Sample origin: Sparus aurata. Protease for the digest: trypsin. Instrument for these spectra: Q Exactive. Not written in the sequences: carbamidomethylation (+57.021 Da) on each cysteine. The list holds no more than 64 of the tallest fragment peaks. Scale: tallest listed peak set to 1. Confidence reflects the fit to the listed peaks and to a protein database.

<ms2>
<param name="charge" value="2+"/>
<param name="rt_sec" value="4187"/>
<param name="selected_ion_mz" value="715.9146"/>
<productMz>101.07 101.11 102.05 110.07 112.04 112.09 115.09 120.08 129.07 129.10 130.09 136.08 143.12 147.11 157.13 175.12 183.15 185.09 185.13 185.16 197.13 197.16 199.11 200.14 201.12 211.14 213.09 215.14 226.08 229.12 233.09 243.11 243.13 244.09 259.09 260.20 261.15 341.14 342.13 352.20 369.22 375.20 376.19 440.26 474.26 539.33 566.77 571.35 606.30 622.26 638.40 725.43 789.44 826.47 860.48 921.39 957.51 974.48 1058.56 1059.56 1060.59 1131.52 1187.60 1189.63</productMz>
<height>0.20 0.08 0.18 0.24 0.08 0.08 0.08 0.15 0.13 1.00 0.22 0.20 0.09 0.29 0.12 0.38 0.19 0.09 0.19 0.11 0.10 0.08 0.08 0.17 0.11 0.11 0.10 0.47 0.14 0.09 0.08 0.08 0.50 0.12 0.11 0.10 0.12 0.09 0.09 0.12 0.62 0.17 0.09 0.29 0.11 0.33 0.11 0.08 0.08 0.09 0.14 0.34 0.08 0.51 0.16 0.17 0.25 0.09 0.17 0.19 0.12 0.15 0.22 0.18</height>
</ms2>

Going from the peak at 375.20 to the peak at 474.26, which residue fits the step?
Delta = 99.06; match: valine (V) (residue mass 99.07).

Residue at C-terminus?
Lysine (K).

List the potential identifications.
  KLESIATTLVNNK (firm)

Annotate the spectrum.
101.11 (a1) | 102.05 (imm. E) | 129.10 (y1-H2O) | 130.09 (y1-NH3) | 147.11 (y1) | 261.15 (y2) | 375.20 (y3) | 474.26 (y4) | 571.35 (b5) | 725.43 (b7-H2O) | 789.44 (y7) | 826.47 (b8-H2O) | 860.48 (y8) | 1060.59 (y10) | 1189.63 (y11)

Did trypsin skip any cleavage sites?
The count is 1, after K1.

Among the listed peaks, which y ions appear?
y1, y2, y3, y4, y7, y8, y10 and y11.

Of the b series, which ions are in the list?
b5.